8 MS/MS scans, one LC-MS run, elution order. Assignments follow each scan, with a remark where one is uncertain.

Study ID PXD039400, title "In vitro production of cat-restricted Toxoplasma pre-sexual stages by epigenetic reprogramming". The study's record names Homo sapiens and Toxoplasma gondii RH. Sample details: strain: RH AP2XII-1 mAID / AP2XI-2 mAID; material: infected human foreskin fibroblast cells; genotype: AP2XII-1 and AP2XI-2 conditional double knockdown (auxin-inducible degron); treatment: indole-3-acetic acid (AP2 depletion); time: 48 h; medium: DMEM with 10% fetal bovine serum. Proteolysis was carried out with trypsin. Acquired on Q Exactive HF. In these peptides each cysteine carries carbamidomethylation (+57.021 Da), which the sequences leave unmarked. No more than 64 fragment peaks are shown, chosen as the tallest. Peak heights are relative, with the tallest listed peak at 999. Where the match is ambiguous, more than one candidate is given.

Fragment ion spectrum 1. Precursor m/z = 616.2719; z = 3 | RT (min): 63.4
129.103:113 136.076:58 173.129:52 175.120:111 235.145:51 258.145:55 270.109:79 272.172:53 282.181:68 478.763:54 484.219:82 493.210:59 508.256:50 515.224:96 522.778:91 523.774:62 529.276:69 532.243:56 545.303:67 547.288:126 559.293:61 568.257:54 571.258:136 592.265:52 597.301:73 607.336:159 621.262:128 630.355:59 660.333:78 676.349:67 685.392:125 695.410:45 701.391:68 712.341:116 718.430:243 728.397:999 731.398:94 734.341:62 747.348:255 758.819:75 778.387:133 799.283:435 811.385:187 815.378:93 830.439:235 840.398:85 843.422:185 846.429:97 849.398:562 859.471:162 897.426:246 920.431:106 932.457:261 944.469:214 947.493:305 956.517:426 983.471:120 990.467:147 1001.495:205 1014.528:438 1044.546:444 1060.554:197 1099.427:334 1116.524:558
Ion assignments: none
Possible peptides: unidentified
Neutral mass: 1845.794 Da

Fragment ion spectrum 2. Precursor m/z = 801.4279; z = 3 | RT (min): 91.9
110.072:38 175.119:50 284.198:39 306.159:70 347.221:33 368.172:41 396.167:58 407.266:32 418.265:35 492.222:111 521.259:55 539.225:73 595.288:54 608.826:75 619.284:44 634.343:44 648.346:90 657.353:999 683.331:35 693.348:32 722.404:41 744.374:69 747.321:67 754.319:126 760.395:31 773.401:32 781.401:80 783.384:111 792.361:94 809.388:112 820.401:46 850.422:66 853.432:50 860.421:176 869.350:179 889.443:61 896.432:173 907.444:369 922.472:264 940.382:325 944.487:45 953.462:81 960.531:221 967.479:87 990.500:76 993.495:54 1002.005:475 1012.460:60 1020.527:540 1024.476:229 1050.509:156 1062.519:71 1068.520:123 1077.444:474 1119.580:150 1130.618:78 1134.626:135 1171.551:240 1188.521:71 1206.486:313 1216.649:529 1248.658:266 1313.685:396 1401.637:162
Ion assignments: none
Possible peptides: no peptide assigned
Neutral mass: 2401.262 Da
Some peaks fit a peptide that may have been co-isolated: VIAIEHADFDGMER (2+), giving 175.119 y1; 284.198 b3; 492.222 y4; 754.319 y6; 869.350 y7; 940.382 y8; 1077.444 y9; 1206.486 y10

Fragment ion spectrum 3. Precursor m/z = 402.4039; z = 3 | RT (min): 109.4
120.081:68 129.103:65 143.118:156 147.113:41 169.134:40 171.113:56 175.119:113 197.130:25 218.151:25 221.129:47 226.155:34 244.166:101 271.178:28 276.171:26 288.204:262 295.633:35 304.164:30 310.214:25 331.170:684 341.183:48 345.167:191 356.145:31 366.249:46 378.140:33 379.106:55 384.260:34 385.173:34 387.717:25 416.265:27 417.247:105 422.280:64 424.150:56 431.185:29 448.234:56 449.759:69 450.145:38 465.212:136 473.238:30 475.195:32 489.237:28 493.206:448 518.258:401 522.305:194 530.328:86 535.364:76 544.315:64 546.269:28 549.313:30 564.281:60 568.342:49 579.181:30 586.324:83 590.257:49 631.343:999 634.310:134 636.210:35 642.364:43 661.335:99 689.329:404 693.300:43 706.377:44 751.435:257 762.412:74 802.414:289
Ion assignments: none
Possible peptides: no peptide assigned
Neutral mass: 1204.190 Da

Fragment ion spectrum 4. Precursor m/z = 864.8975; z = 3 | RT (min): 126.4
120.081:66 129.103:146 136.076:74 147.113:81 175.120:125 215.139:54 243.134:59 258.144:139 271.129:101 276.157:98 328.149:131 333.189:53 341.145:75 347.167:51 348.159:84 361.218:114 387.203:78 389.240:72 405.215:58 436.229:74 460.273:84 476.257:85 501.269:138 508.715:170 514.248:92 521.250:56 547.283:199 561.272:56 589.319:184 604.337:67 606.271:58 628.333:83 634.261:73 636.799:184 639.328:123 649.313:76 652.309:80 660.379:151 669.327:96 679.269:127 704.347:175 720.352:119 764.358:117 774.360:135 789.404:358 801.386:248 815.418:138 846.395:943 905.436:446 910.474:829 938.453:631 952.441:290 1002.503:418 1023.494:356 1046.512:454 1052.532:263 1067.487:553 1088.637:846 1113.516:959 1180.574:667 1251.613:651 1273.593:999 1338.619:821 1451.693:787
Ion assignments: none
Possible peptides: no peptide assigned
Neutral mass: 2591.671 Da

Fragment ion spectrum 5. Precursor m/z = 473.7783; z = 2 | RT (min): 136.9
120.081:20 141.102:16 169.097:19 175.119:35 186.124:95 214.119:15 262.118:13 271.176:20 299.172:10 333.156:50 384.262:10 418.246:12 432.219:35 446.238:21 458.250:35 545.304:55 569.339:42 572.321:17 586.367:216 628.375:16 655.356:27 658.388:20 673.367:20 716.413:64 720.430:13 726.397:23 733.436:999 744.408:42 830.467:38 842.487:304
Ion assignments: 175.119 y1; 586.367 y5; 733.436 y6; 214.119 b2; 271.176 y2-NH3; 384.262 y3-NH3; 569.339 y5-NH3; 716.413 y6-NH3; 186.124 a2; 262.118 FN internal; 299.172 NAL internal; 333.156 FNA internal; 446.238 FNAL internal; 120.081 immonium F
Possible peptides:
  NVFNALIR (confidence 65%)
Neutral mass: 945.542 Da

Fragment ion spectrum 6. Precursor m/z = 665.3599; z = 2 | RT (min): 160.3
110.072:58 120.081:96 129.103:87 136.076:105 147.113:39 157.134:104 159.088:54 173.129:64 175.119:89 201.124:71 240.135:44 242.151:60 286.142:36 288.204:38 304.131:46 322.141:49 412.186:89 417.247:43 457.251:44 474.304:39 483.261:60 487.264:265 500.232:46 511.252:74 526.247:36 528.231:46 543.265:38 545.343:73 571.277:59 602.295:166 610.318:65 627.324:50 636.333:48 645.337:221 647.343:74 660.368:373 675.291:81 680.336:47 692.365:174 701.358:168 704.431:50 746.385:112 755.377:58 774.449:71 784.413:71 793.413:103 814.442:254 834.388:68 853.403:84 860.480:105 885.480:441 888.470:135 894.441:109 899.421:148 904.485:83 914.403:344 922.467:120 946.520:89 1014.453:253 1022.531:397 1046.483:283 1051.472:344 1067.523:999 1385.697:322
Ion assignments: 175.119 y1; 288.204 y2; 417.247 y3; 545.343 y4; 500.232 b4
Possible peptides:
  QEELREKELR (confidence 60%)
Neutral mass: 1328.705 Da

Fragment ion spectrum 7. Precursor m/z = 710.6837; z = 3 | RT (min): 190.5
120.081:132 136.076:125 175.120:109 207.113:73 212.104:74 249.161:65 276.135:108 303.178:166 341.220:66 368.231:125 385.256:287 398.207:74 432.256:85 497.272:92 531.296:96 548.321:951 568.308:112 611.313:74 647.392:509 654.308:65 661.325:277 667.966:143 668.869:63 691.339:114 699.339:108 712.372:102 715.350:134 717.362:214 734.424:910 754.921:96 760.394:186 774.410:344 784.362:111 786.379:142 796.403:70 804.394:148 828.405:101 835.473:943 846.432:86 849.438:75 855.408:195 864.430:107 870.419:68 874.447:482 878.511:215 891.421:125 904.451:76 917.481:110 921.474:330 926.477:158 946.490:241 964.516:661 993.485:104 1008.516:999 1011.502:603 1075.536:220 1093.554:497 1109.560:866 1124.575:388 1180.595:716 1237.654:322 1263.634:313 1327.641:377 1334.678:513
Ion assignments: none
Possible peptides: unknown
Neutral mass: 2129.029 Da
Some peaks fit a peptide that may have been co-isolated: FAGLEAGASSFEETSVYPLR (3+), giving 175.120 y1; 276.135 b3; 385.256 y3; 548.321 y4; 647.392 y5; 734.424 y6; 804.394 b9; 835.473 y7; 891.421 b10; 964.516 y8; 1093.554 y9

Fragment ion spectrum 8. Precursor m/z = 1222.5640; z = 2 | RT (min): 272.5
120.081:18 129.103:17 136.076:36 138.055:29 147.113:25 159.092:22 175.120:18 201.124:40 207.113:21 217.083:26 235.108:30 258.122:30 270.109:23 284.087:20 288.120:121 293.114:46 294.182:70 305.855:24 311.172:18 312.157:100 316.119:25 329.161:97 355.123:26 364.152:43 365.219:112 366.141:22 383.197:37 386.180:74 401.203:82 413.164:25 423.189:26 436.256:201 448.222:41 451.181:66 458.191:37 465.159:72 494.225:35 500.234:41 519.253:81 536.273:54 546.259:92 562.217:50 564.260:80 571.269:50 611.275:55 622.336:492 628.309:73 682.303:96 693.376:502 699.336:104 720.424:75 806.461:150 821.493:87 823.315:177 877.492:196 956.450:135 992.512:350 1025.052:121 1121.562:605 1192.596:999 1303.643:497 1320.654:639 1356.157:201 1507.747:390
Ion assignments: none
Possible peptides: not identified
Neutral mass: 2443.113 Da